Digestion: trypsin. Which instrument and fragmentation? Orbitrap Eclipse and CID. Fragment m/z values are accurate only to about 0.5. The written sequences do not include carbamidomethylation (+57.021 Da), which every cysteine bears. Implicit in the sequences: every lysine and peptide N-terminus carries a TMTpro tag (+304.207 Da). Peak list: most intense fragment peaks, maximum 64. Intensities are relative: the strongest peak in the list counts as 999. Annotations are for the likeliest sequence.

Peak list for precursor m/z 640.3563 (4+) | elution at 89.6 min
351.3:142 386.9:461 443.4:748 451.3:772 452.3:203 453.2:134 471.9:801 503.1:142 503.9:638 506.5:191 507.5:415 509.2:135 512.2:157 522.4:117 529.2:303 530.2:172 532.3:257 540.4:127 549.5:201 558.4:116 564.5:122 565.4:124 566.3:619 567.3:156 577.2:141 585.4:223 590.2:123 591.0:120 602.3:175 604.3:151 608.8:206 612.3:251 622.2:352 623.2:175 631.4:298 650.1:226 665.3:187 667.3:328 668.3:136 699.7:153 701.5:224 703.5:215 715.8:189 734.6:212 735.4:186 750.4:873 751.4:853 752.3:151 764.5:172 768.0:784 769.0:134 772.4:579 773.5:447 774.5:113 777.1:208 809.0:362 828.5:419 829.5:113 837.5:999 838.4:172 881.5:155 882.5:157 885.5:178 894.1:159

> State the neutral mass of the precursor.
M = (m/z − 1.00728) × 4 = 2557.396 Da.

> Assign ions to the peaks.
- 451.3: y1+ +K
- 566.3: y2+ +D
- 667.3: y3+ +T
- 503.9: y6++ +PEL
- 715.8: y9++ +CTY
- 809.0: y11++ +AD
- 837.5: y12++ +G
- 894.1: y13++ +I
- 602.3: b3+ +LLA
- 701.5: b4+ +V
- 772.4: b5+ +A
- 777.1: b12++
- 768.0: b12-H2O++
- 452.3: y1+ iso1
- 567.3: y2+ iso1
- 668.3: y3+ iso1

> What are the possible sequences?
LLAVAIGADCTYPELTDK
Posterior probability: 99%

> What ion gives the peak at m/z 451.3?
You are looking at y1+ at m/z 451.3, which corresponds to the last residue (K), charge 1+.

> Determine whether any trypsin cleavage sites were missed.
No missed cleavages.

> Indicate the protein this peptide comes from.
Exosome complex exonuclease RRP44 (DIS3, Q9Y2L1), residues 790 to 807.

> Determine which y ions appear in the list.
y1, y2, y3, y6, y9, y11, y12 and y13.